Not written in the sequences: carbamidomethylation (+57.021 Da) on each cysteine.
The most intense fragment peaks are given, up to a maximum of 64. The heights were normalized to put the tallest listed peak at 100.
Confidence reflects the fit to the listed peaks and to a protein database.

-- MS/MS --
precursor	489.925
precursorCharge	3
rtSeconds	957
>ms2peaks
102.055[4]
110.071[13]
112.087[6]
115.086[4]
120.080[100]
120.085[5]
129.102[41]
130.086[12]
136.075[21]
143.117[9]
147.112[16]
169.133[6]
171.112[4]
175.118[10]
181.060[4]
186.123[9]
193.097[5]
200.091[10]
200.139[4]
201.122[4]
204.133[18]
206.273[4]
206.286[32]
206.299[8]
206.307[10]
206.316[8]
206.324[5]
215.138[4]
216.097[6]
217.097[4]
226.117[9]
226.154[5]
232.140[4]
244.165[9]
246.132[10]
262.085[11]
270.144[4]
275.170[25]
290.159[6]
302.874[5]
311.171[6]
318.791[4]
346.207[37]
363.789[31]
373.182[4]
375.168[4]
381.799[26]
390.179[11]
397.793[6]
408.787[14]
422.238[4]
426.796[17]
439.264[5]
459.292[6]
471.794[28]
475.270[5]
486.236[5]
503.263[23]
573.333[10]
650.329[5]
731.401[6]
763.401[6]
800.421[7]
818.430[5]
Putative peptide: KNM[Oxidation]LFSGTNIAAGK
Posterior probability: 99%
Modifications: oxidation on M3 | Chemical formula: C63H106N18O20S | Calculated monoisotopic mass: 1466.7551 Da | Explained intensity: 48% | Bonds covered: 10 of 13 | Order not fixed by the main ion series: K1-M3, G7-T8
Peak labels:
120.080: F immonium
129.102: y1-H2O
130.086: y1-NH3
147.112: y1
186.123: y2-H2O
204.133: y2
226.117: b2-NH3
275.170: y3
346.207: y4
375.168: int(NM[Oxidation]L)
390.179: b3
439.264: b4-CH4SO
459.292: y5
475.270: a4
486.236: b4-NH3
503.263: b4
573.333: y6
650.329: b5
731.401: y8
800.421: y9-H2O
818.430: y9

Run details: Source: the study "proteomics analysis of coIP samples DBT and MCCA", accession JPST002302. The sample derives from Mus musculus. Recorded for this sample: treatment: anti-DBT antibody pull-down. Proteolysis: trypsin. The mass spectrometer used was Q Exactive, with HCD as the fragmentation method.